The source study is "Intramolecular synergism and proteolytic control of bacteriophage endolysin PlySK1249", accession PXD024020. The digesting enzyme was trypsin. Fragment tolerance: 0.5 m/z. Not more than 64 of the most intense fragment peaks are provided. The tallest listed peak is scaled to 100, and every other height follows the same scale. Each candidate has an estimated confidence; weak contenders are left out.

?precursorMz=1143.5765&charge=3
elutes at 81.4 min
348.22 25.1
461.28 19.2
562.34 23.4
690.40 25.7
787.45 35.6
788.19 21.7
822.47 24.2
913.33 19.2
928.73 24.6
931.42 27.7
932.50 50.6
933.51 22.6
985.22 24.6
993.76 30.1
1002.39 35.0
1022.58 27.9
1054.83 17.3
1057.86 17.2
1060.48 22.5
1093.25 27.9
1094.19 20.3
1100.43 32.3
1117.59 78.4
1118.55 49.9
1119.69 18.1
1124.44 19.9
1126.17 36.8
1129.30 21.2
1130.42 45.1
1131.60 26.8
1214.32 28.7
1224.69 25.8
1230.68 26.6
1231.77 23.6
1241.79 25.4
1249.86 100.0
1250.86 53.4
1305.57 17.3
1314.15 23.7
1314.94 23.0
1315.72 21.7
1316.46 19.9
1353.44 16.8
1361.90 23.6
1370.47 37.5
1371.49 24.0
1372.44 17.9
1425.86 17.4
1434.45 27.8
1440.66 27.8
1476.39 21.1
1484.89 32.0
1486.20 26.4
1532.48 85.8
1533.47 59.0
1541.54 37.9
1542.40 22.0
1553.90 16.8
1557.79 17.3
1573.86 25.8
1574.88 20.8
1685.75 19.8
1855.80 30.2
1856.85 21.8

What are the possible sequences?
ESQQSELEAQNAQLEAVSQQLGQEIQTLSNK (strong, 90%)

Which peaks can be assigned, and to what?
348.22 -> y3, 461.28 -> y4, 562.34 -> y5, 690.40 -> y6, 787.45 -> y14++, 913.33 -> b8-H2O, 928.73 -> b17++, 931.42 -> b8, 932.50 -> y8, 933.51 -> y8 M+1, 993.76 -> y18++, 1002.39 -> b9, 1057.86 -> y19++, 1060.48 -> y9, 1093.25 -> y20++, 1100.43 -> b20++, 1117.59 -> y10, 1118.55 -> y10 M+1, 1130.42 -> b10, 1131.60 -> b10 M+1, 1214.32 -> y22++, 1230.68 -> y11, 1231.77 -> y11 M+1, 1249.86 -> y23++, 1370.47 -> b25++ or y25++, 1434.45 -> b26++, 1484.89 -> b27++, 1532.48 -> b28-H2O++, 1541.54 -> b28++, 1573.86 -> y14, 1574.88 -> y14 M+1, 1685.75 -> b15, 1855.80 -> b17, 1856.85 -> b17 M+1

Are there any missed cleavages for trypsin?
None were missed.

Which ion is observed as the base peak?
m/z 1249.86 corresponds to y23++, i.e. the last 23 residues (AQNAQLEAVSQQLGQEIQTLSNK), charge 2+.